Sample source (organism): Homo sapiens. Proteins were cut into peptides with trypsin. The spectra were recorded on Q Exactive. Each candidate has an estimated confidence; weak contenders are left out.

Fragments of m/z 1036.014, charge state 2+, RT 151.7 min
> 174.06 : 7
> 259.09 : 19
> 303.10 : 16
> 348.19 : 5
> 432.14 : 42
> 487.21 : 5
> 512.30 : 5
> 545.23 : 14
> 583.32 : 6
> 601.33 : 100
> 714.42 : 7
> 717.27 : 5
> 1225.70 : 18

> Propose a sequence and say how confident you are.
(ac)-MEELDGEPTVTLIPGVNSK
Confidence in the match: secure, 99%

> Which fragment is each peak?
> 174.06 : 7 [b_1]
> 259.09 : 19 [EE internal]
> 303.10 : 16 [b_2]
> 348.19 : 5 [y_3]
> 432.14 : 42 [b_3]
> 487.21 : 5 [EELD internal]
> 512.30 : 5 [PTVTL internal]
> 545.23 : 14 [b_4]
> 583.32 : 6 [y_6-H2O]
> 601.33 : 100 [y_6]
> 714.42 : 7 [y_7]
> 717.27 : 5 [b_6]
> 1225.70 : 18 [unknown]

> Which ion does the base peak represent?
The annotation at m/z 601.33 is y_6, which stands for the last 6 residues (PGVNSK), charge 1+.